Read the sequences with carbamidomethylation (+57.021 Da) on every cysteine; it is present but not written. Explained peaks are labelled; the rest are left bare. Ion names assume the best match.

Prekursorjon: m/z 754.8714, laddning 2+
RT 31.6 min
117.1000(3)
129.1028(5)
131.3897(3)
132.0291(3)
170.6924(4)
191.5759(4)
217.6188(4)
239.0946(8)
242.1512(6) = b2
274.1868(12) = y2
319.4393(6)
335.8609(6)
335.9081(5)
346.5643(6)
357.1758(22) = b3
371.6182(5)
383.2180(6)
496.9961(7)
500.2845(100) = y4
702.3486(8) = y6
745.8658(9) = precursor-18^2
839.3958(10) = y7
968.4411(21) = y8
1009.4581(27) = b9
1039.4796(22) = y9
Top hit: LQDLAEHSDPEVR, 0.99
PTMs: none | Share of listed intensity explained: 76% | Cleavages seen: 8 of 12 | Taxon: Homo sapiens

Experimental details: The sample under study is from Homo sapiens. Enzyme: trypsin. How were the ions fragmented? By HCD.